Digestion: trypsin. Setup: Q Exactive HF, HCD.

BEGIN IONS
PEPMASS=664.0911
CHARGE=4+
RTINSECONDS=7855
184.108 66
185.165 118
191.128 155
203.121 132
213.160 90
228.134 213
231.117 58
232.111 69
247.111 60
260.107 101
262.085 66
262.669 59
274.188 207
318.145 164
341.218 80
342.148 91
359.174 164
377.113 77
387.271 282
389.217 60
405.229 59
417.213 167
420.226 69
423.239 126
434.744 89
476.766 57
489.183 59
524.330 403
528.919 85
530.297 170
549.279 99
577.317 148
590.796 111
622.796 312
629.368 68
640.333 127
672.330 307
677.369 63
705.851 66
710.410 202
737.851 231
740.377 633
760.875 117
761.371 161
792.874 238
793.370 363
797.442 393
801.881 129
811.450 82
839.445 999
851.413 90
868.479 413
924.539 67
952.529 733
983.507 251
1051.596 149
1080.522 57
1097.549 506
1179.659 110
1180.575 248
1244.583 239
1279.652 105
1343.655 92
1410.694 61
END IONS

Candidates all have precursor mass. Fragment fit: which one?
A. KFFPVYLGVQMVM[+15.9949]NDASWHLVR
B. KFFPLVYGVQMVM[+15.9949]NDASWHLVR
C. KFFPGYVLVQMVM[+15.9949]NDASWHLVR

Candidate C: KFFPGYVLVQMVM[+15.9949]NDASWHLVR.

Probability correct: 99%
Labelled peaks:
- internal VL-28, 185.165
- internal MV-28, 203.121
- internal VL, 213.160
- internal VQ, 228.134
- internal MV, 231.117
- internal QM-28, 232.111
- internal VM[+15.9949], 247.111
- internal QM, 260.107
- internal M[+15.9949]N, 262.085
- y4^2, 262.669
- y2, 274.188
- internal PGY, 318.145
- internal LVQ, 341.218
- internal VQM, 359.174
- internal M[+15.9949]ND, 377.113
- y3, 387.271
- b3-18, 405.229
- internal PGYV, 417.213
- b7^2, 420.226
- b3, 423.239
- y7^2, 434.744
- b8^2, 476.766
- y4, 524.330
- internal PGYVL, 530.297
- y9^2, 549.279
- b5, 577.317
- y10-64^2, 590.796
- y10^2, 622.796
- internal PGYVLV, 629.368
- y11-64^2, 640.333
- y11^2, 672.330
- y12-64^2, 705.851
- y5, 710.410
- y12^2, 737.851
- b6, 740.377
- y13-18^2, 792.874
- y13-17^2, 793.370
- y6, 797.442
- y13^2, 801.881
- a7, 811.450
- b7, 839.445
- y14^2, 851.413
- y7, 868.479
- a8, 924.539
- b8, 952.529
- y8, 983.507
- b9, 1051.596
- y9-17, 1080.522
- y9, 1097.549
- b10, 1179.659
- y10, 1244.583
- y11-64, 1279.652
- y11, 1343.655
- y12-64, 1410.694